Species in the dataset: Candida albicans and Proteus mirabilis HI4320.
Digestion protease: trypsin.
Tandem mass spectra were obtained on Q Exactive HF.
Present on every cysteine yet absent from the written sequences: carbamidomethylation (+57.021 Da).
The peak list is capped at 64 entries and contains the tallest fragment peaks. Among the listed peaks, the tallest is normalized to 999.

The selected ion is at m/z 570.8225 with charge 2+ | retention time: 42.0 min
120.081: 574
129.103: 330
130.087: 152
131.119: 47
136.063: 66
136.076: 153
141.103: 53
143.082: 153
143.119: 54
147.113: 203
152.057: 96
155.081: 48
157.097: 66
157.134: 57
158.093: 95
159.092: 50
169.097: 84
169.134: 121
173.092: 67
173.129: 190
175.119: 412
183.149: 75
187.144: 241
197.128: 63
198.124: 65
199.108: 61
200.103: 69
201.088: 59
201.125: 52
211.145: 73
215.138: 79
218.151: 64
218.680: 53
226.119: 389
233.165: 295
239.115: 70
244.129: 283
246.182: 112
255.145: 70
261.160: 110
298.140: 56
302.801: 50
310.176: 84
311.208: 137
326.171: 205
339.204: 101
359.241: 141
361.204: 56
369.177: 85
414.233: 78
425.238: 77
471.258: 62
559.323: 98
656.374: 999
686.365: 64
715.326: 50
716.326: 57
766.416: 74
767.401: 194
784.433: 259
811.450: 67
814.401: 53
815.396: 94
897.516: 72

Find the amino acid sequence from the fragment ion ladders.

For precursor m/z 570.8225 and charge 2+: neutral mass 1139.630 Da.

From a start of water plus a proton (19.018), the y ions read from the C-terminal end:
y1 175.119: +156.101 = R
y3 359.241: +184.122 = possibly A + L/I
y5 559.323: +200.082 = possibly A + E
y6 656.374: +97.051 = P
y7 784.433: +128.059 = Q
y8 897.516: +113.083 = L/I
Step from the last y ion to MH+: 243.12 = possibly D + K, or R + S

Reading from the N-terminal end, the b series starts at a proton (1.007):
b2 143.082: +142.075 = tentatively A + A
b3 244.129: +101.047 = T

Result: <142.075>TLQP<200.082><184.122>R, incomplete where a mass is shown. Each L may be isoleucine.

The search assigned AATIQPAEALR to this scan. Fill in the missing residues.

- AA: calculated 142.074, observed 142.075
- AE: calculated 200.080, observed 200.082
- AL: calculated 184.121, observed 184.122
Total: 1139.630 Da calculated, 1139.630 Da from the precursor.

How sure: 0.99
Assignments: 143.082 -> b2+, 158.093 -> y1-NH3+, 175.119 -> y1+, 226.119 -> b3-H2O+, 244.129 -> b3+, 298.140 -> int PAE, 339.204 -> b4-H2O+, 359.241 -> y3+, 369.177 -> int PAEA, 414.233 -> int ATIQ, 471.258 -> y4-NH3+, 559.323 -> y5+, 656.374 -> y6+, 766.416 -> y7-H2O+, 767.401 -> y7-NH3+, 784.433 -> y7+, 897.516 -> y8+